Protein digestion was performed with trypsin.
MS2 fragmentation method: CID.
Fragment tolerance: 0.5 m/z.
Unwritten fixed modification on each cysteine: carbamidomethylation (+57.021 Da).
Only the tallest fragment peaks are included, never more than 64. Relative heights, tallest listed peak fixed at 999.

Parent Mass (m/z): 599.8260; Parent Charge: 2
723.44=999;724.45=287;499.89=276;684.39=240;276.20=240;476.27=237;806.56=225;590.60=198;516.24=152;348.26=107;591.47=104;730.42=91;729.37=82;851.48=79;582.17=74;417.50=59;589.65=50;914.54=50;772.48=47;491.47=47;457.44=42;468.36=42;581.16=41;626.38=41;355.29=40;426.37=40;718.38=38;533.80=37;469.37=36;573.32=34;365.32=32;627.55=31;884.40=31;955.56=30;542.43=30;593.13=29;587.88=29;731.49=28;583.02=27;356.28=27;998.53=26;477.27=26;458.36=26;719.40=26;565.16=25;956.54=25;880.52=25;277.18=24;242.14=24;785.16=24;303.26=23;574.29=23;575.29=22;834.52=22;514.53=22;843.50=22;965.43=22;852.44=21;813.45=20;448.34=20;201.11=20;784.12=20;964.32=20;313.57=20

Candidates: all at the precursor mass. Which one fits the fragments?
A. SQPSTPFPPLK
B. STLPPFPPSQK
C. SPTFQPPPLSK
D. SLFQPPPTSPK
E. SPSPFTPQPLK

Choice D (SLFQPPPTSPK). For the b and y ions, the match counts are 1 for A, 0 for B, 3 for C, 12 for D and 2 for E.

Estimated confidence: 99%
Fragment assignments: y6+ (626.38), y7+ +P (723.44), y9+ +FQ (998.53), y9++ (499.89), b2+ +SL (201.11), b3+ +F (348.26), b4+ +Q (476.27), b5+ +P (573.32), b9+ (955.56), y8-NH3+ (834.52), a4+ (448.34), precursor-H2O++ (590.60), b4+ M+1 (477.27), y7+ M+1 (724.45)